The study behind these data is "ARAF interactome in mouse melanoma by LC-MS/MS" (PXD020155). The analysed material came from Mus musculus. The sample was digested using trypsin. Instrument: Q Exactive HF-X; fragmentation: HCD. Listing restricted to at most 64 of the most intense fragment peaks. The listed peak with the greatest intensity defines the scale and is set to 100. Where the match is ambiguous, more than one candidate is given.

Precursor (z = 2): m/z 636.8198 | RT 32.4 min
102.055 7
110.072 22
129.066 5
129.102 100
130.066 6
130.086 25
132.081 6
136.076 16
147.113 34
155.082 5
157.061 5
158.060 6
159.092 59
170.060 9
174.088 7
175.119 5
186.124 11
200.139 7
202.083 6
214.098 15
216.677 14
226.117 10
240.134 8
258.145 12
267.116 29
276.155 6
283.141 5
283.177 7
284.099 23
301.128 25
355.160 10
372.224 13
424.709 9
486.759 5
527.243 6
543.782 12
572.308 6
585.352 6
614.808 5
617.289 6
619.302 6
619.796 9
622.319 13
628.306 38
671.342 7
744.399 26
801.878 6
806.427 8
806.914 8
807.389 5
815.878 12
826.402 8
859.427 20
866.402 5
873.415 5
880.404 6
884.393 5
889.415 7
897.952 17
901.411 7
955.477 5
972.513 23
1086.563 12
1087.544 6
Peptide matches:
  WNLDSREPQK (confidence 99%)
Theoretical neutral mass: 1271.6258 Da
Precursor error: -0.6 ppm
Backbone bonds with an ion: 6 of 9
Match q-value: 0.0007
Protein match: Phostensin (Ppp1r18, Q8BQ30)
Taxon: Mus musculus
Neutral mass: 1271.625 Da
Stretches of unproven order: S5-E7, P8-Q9
Interpreted peaks: 147.11 (y(1)) | 372.22 (y(3)) | 744.40 (y(6)) | 859.43 (y(7)) | 972.51 (y(8)) | 486.76 (y(8) 2+) | 1086.56 (y(9)) | 543.78 (y(9) 2+) | 301.13 (b(2)) | 901.41 (b(7)) | 129.10 (y(1)-H2O) | 130.09 (y(1)-NH3) | 258.15 (y(2)-NH3) | 955.48 (y(8)-NH3) | 884.39 (b(7)-NH3) | 628.31 (p-NH3 2+) | 226.12 (internal-PQ) | 355.16 (internal-EPQ) | 102.06 (E immonium) | 159.09 (W immonium)